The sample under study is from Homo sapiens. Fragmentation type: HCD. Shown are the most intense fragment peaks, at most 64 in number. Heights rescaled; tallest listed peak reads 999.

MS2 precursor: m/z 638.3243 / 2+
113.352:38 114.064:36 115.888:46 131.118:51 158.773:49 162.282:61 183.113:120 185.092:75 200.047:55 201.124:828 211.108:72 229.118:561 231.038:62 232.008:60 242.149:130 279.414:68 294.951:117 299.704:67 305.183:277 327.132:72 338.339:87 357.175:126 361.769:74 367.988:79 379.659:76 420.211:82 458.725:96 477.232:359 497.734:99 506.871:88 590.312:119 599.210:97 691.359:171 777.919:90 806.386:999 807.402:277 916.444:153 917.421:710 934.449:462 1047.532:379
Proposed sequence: EVIQDTIGDTGK
Probability: 0.99
Modified residues: none
Formula: C53H90N14O22
Theoretical neutral mass: 1274.6354 Da
Precursor error: -1.1 ppm
Explained intensity: 74%
Cleavages seen: 8 of 11
Precursor neutral mass: 1274.634 Da
Assigned peaks: y3 (305.183) | y4 (420.211) | y5 (477.232) | y6 (590.312) | y7 (691.359) | y8 (806.386) | y9 (934.449) | y10 (1047.532) | b2 (229.118) | y9-H2O (916.444) | y9-NH3 (917.421) | y9-H2O++ (458.725) | b2-H2O (211.108) | a2 (201.124) | internal-IQ (242.149) | internal-IQD (357.175)